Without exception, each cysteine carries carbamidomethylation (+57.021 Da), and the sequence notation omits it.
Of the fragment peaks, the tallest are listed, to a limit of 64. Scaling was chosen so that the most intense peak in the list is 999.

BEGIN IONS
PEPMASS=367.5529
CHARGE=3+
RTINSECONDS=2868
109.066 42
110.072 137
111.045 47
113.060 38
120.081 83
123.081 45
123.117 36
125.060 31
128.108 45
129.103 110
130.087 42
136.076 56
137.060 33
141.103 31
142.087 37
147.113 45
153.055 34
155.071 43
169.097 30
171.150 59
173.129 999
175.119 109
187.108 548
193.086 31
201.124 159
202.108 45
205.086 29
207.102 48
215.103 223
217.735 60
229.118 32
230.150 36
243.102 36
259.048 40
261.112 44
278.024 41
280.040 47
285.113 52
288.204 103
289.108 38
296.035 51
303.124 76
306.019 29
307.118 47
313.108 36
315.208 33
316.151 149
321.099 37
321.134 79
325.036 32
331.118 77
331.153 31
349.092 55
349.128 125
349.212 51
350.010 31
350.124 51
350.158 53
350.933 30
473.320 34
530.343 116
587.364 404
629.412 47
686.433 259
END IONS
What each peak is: 173.129 [a2], 175.119 [y1], 187.108 [DV-CO internal], 201.124 [b2], 215.103 [DV internal], 229.118 [LD internal], 288.204 [y2], 316.151 [b3], 530.343 [y3], 587.364 [y4], 686.433 [y5]
Best hit: SLDVVGK(gg)IR
ID confidence: 0.99
Modifications: a diglycine remnant of ubiquitin on K7 | Formula: C47H85N15O15 | Mass error: +1.7 ppm | Intensity explained: 55% | Bonds covered: 7 of 8 | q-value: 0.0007 | Protein match: 5'-AMP-activated protein kinase catalytic subunit alpha-1 (PRKAA1, Q13131) | Position in protein: 65-73 | Protein's organism: Homo sapiens | Stretches of unproven order: S1-L2

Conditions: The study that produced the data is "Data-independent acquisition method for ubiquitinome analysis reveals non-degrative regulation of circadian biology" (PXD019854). In terms of species, the sample is from Homo sapiens. The sample: strain: U2OS; material: cells; treatment: MG132 (proteasome inhibitor); dose: 10 µM; time: 4 h; medium: DMEM with 10% fetal bovine serum; extract: diGly (K-ε-GG) antibody enrichment; fraction: pool P2. The protein sample was treated with trypsin for digestion. Mass spectrometer: Q Exactive. Fragmentation method: HCD.